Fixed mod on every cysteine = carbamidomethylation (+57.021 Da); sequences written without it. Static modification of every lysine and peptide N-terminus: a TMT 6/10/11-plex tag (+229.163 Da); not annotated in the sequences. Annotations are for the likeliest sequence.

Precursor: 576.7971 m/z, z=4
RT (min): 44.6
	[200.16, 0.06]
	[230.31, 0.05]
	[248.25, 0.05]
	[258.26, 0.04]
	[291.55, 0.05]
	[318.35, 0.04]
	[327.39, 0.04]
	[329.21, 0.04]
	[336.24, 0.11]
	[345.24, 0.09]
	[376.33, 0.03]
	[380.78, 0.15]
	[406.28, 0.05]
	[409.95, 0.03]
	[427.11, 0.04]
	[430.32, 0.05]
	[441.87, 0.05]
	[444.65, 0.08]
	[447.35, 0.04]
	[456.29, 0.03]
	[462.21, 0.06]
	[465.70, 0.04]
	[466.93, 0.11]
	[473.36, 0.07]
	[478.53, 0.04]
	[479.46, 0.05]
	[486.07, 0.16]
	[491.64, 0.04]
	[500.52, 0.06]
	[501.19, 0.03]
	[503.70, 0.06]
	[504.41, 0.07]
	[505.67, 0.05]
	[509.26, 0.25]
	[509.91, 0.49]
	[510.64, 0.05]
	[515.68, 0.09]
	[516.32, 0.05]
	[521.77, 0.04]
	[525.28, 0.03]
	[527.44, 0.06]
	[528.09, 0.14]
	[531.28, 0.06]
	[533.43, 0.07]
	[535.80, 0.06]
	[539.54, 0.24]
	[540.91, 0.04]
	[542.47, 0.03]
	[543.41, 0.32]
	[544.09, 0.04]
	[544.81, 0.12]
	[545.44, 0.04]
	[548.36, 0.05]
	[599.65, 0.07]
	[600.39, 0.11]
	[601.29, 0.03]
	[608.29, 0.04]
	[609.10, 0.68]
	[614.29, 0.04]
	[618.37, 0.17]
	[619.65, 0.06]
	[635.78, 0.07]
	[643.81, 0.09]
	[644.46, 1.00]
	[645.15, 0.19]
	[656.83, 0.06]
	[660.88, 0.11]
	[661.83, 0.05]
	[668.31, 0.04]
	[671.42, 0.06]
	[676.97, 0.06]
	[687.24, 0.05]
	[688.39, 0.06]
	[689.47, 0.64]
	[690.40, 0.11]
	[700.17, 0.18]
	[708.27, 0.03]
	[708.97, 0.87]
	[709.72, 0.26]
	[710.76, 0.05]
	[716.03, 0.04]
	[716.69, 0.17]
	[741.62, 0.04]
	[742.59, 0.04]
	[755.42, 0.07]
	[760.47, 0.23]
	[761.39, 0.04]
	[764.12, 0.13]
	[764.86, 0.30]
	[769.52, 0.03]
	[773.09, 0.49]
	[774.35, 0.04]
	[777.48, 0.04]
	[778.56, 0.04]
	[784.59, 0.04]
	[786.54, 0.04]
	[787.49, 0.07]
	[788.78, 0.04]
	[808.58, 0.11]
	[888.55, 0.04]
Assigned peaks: 486.07 y6++, 543.41 y7++ +D, 609.10 y8++ +M, 644.46 y9++ +A, 708.97 y10++ +E, 773.09 y11++ +Q, 515.68 y11+++, 808.58 y12++ +A, 539.54 y12+++, 430.32 b2 +EA, 531.28 b3 +T, 618.37 b4 +S, 689.47 b5 +A, 760.47 b6 +A, 888.55 b7 +Q, 509.26 b8++ +E, 544.81 b9++ +A, 764.12 y11-H2O++, 690.40 b5 iso1, 761.39 b6 iso1
Rank 1: EATSAAQEAMDEAKHTR [0.99]
Modified residues: only the fixed ones; Elemental formula: C89[13C]8H160N26[15N]2O34S; Precursor mass error: +0.5 ppm; Share of listed intensity explained: 51%; Backbone bonds with an ion: 10 of 16; Precursor neutral mass: 2303.159 Da; Order not fixed by the main ion series: E1-A2, E12-R17

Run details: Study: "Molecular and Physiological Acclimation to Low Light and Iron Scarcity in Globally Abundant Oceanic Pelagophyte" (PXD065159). The sample under study is from Pelagomonas calceolata. Sample details: strain: CCMP1756; material: cells; medium: Aquil synthetic seawater; mixed conditions: iron replete, deplete and resupply at high and low light, day and night, plus pooled reference; fraction: 3. enzyme=trypsin. Instrument: LTQ Orbitrap Velos (fragmentation by CID). The fragment scans are low resolution (about ±0.5 m/z).